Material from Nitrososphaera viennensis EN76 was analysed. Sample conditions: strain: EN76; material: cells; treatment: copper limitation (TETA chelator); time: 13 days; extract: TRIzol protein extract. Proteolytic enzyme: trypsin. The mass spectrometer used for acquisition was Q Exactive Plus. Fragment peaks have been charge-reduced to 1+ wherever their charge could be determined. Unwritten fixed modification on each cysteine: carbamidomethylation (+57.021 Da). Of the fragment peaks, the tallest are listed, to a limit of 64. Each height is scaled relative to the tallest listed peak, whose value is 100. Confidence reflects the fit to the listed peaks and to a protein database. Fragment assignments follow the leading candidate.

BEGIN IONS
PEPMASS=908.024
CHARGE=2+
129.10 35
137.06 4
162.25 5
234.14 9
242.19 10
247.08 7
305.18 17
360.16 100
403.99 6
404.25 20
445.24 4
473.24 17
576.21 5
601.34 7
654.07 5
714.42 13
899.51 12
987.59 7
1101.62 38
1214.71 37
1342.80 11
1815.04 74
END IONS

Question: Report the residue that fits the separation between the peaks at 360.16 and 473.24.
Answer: Here the gap is 113.08, a match for leucine or isoleucine (L/I) with its residue mass of 113.08.

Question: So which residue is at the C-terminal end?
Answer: K (lysine).

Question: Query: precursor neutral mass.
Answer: 1814.033 Da, obtained as 2 × (m/z − 1.00728).

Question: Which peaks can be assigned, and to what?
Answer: 234.14 is y2+ +SK, 305.18 is y3+ +A, 404.25 is y4+ +V, 987.59 is y10+, 1101.62 is y11+ +N, 1214.71 is y12+ +I, 1342.80 is y13+ +K, 247.08 is b2+ +MD, 360.16 is b3+ +L, 473.24 is b4+ +L, 601.34 is b5+ +K, 714.42 is b6+ +I, 899.51 is b8+ +NA, 129.10 is y1-H2O+, 1815.04 is prec+, 242.19 is LK internal

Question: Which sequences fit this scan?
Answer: MDLLKINAGIVKDVASK (prob. 0.99)

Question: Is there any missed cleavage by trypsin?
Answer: Yes, 2: after K5 and K12.

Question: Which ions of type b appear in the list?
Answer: b2, b3, b4, b5, b6 and b8.

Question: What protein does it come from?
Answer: Malate dehydrogenase (mdh, A0A060HG74), residues 87 to 103.